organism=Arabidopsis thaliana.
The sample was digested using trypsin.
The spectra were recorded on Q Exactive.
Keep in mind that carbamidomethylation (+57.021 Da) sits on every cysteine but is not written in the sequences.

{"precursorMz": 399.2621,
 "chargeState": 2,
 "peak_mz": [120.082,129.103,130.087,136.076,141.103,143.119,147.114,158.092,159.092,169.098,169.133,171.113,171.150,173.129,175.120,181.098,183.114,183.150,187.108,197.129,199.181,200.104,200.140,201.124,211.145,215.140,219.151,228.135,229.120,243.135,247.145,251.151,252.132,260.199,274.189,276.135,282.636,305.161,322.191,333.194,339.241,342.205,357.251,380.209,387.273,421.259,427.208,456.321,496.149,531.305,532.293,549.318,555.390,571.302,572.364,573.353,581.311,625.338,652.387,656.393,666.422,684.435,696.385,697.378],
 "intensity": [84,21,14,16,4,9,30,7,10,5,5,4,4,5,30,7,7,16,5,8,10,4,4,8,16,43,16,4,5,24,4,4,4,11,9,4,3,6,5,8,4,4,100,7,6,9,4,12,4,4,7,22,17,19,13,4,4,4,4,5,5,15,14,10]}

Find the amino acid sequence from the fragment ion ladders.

Precursor: m/z 399.2621; charge: 2+; neutral mass: 796.510 Da.

y-ion ladder, read starting at the C-terminus, from H2O plus a proton (19.018):
y1 147.114: +128.096 = K
y2 260.199: +113.085 = L/I
y3 357.251: +97.052 = P
y4 456.321: +99.070 = V
y5 555.390: +99.069 = V
y6 684.435: +129.045 = E
Gap between the last y ion and the whole peptide (MH+): 113.08 = L/I

b series read N-terminus first; origin at a proton (1.007):
b2 243.135: +242.128 = tentatively E + L/I, or K + N, order unknown
b3 342.205: +99.070 = V

matched_peptide = LEVVPLK; calculated_mass = 796.506 Da. The steps do not tell L from I, so the letters chosen there are not shown by the ladders.

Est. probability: 99%
Ions assigned: y1 +K 147.114, y2 +L 260.199, y3 +P 357.251, y4 +V 456.321, y5 +V 555.390, y6 +E 684.435, b2 +LE 243.135, b3 +V 342.205, y1-18 129.103, y1-17 130.087, y3-18 339.241, y6-18 666.422, a2 215.140